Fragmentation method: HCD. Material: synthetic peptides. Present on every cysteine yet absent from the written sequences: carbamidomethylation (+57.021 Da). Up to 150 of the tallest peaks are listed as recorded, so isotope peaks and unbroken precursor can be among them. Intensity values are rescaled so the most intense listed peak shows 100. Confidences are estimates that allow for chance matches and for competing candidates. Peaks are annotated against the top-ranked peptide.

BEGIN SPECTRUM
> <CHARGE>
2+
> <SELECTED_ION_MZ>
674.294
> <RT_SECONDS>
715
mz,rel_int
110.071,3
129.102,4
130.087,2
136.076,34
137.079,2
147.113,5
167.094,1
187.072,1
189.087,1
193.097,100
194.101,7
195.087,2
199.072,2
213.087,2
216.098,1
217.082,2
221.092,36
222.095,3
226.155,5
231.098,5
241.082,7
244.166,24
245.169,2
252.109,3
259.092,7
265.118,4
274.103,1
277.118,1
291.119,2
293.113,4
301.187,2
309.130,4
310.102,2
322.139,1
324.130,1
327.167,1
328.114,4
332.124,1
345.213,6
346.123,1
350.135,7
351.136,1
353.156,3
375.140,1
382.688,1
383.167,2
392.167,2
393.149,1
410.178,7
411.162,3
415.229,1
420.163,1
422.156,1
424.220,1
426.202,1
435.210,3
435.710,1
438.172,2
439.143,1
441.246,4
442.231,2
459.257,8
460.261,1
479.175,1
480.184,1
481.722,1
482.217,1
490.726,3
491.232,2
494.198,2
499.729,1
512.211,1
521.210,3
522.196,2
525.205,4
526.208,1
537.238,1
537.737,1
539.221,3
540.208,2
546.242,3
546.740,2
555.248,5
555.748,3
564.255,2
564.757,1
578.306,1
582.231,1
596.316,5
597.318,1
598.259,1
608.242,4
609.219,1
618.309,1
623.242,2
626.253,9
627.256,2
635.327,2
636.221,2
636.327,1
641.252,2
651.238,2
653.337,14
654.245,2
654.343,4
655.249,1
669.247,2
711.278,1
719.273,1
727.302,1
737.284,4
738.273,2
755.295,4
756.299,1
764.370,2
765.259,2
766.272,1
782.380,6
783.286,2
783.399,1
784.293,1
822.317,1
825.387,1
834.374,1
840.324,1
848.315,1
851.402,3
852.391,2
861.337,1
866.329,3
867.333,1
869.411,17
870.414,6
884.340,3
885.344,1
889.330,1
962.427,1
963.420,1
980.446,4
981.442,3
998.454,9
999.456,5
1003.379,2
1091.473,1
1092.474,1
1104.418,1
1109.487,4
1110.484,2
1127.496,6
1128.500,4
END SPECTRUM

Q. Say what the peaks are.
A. 110.07 (Imm-H), 129.10 (y1-H2O), 130.09 (y1-NH3), 136.08 (Imm-Y), 137.08 (Imm-Y 13C), 147.11 (y1), 167.09 (internal GH-CO), 187.07 (internal EG), 189.09 (internal ES-CO), 193.10 (a2), 194.10 (a2 13C), 195.09 (internal GH), 199.07 (internal ES-H2O), 216.10 (internal NT), 217.08 (internal ES), 221.09 (b2), 222.10 (b2 13C), 226.16 (y2-H2O), 231.10 (internal EE-CO), 241.08 (internal EE-H2O), 244.17 (y2), 245.17 (y2 13C), 252.11 (internal HN), 259.09 (internal EE), 265.12 (internal YE-CO), 274.10 (internal SEG), 293.11 (internal YE), 309.13 (internal GHN), 322.14 (a3), 324.13 (internal EGH), 328.11 (internal EES-H2O), 332.12 (b3-H2O), 345.21 (y3), 346.12 (internal EES), 350.14 (b3), 351.14 (b3 13C), 353.16 (internal HNT), 382.69 (y7-H2O^2+), 410.18 (internal GHNT), 411.16 (internal SEGH), 422.16 (internal YEE), 426.20 (y8-H2O^2+), 435.21 (y8^2+), 435.71 (y8^2+ 13C), 438.17 (internal EGHN), 441.25 (y4-H2O), 442.23 (y4-NH3), 459.26 (y4), 460.26 (y4 13C), 479.18 (b4), 490.73 (y9-H2O^2+), 491.23 (y9-H2O^2+ 13C), 499.73 (y9^2+), 555.25 (y10-H2O^2+), 555.75 (y10-H2O^2+ 13C), 564.26 (y10^2+), 564.76 (y10^2+ 13C), 578.31 (y5-H2O), 596.32 (y5), 597.32 (y5 13C), 635.33 (y6-H2O), 636.33 (y6-H2O 13C), 653.34 (y6), 654.34 (y6 13C), 764.37 (y7-H2O), 782.38 (y7), 851.40 (y8-H2O), 852.39 (y8-NH3), 861.34 (a8), 869.41 (y8), 870.41 (y8 13C), 889.33 (b8), 980.45 (y9-H2O), 981.44 (y9-H2O 13C), 998.45 (y9), 999.46 (y9 13C), 1003.38 (b9), 1104.42 (b10), 1109.49 (y10-H2O), 1110.48 (y10-H2O 13C), 1127.50 (y10), 1128.50 (y10 13C)

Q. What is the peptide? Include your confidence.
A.
  GYEESEGHNTPK (firm)

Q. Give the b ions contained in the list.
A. b2, b3, b4, b8, b9 and b10.

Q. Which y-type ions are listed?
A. y1, y2, y3, y4, y5, y6, y7, y8, y9 and y10.

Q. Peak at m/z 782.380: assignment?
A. m/z: 782.380 | Ion: y7 | Description: the last 7 residues (EGHNTPK), charge 1+

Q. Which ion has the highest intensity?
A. Peak m/z 193.097 -> a2: the first 2 residues (GY), charge 1+, minus CO.